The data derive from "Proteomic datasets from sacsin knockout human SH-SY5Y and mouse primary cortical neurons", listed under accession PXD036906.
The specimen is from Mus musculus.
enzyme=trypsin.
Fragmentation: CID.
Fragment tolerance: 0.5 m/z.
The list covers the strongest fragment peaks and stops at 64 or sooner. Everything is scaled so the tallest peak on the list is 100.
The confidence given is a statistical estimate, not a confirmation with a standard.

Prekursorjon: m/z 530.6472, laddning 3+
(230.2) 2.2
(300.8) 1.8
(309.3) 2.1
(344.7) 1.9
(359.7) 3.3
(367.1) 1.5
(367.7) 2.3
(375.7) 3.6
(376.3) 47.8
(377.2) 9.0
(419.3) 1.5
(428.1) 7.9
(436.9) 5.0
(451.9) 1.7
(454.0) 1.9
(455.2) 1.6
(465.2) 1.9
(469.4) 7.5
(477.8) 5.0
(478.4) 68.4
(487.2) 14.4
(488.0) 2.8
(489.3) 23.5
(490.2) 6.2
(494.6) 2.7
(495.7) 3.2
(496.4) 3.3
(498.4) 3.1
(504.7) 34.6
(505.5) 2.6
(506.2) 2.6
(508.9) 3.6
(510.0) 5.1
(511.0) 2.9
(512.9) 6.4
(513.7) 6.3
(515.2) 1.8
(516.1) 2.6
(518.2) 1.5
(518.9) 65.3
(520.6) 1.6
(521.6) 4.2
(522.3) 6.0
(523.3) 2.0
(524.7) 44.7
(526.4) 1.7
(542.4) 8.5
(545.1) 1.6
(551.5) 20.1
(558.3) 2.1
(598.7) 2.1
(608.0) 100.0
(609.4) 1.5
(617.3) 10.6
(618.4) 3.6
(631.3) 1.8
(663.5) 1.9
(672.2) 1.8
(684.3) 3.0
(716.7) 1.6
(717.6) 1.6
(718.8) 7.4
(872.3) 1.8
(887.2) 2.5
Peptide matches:
1. [TMT6plex]-NTPAASTTQLK[TMT6plex]: firm
Modifications: a TMT 6/10/11-plex tag on the N-terminus and a TMT 6/10/11-plex tag on K11; Chemical formula: C63[13C]8H122N16[15N]2O22; Theoretical neutral mass: 1588.9190 Da; Precursor error: +0.5 ppm; Bonds covered: 6 of 10; From protein: Coiled-coil and C2 domain-containing protein 1A (Cc2d1a, Q8K1A6); Position in protein: 447-457; Measured neutral mass: 1588.920 Da
Matched peaks:
- y1+, 376.3
- y3+, 617.3
- b3+, 542.4
- b5+, 684.3
- b7++, 436.9
- b8++, 487.2
- b9++, 551.5
- b10++, 608.0
- b8-H2O++, 478.4
- y2+ or y7++, 489.3
- y1+ iso1, 377.2
- y3+ iso1, 618.4